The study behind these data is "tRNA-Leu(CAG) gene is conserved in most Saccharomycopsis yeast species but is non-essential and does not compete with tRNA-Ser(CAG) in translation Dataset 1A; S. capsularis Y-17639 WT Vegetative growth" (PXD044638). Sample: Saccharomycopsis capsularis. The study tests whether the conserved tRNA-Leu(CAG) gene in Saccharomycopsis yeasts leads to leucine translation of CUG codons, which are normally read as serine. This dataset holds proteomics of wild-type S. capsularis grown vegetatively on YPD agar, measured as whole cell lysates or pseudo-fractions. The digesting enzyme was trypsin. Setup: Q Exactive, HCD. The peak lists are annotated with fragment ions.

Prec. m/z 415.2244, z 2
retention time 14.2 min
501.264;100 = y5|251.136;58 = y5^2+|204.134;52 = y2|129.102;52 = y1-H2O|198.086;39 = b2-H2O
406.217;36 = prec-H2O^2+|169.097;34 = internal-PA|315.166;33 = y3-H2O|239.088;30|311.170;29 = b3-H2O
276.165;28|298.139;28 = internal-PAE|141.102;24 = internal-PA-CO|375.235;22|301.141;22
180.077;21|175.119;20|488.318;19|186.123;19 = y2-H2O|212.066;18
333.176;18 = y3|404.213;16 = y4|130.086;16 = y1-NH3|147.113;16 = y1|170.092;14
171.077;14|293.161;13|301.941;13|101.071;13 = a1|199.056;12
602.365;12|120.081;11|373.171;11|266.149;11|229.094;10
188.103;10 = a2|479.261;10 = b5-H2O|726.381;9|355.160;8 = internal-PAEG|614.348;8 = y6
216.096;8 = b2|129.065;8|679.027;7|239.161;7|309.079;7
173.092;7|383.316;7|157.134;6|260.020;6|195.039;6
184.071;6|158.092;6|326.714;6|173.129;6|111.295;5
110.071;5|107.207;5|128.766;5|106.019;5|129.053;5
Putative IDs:
* QSIPAEGK 99%
Modified residues: none | Molecular formula: C35H60N10O13 | Calculated mass: 828.4341 Da | Cleavages seen: 6 of 7 | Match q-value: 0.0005 | Protein: Phospho-2-dehydro-3-deoxyheptonate aldolase (DASC09_006180, A0AAV5QEW4) | Measured neutral mass: 828.434 Da